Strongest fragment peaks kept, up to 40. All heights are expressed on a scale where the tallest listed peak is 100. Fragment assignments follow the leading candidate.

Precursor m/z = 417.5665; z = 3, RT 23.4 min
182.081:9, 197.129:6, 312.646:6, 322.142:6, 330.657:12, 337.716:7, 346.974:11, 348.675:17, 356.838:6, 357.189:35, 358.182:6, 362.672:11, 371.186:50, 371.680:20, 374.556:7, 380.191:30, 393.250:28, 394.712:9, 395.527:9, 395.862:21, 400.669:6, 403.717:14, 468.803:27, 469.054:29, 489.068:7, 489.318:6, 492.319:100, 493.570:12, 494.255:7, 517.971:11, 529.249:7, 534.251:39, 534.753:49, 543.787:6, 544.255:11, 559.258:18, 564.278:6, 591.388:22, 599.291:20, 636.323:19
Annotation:
m/z 393.250: y3
m/z 197.129: y3 2+
m/z 492.319: y4
m/z 591.388: y5
m/z 358.182: b3
m/z 559.258: b5
m/z 330.657: b6 2+
m/z 380.191: b7 2+
m/z 337.716: y6-H2O 2+
m/z 322.142: b6-NH3 2+
m/z 371.186: b7-H2O 2+
m/z 371.680: b7-NH3 2+
m/z 494.255: b9-H2O 2+
m/z 543.787: b10-H2O 2+
Rank 1: SRNSNTVVFVK
Certainty: almost certain
PTMs: none
Monoisotopic mass: 1249.6779 Da
Error: -0.2 ppm
Bond coverage: 5 of 10
From protein: TOX high mobility group box family member 4 (TOX4, O94842)
Species: Homo sapiens
Precursor neutral mass: 1249.678 Da

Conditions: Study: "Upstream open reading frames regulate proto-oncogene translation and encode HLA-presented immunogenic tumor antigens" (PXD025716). Organism: Homo sapiens. The sample: material: CD34-enriched hematopoietic progenitor cells from mobilized blood; clinical group: benign (no hematological malignancy); extract: HLA class I peptides (W6/32 immunoaffinity); method: nano-LC-MS/MS, Orbitrap Fusion Lumos, CID, positive. No protease step here; the peptides were measured undigested. The data were collected using CID fragmentation.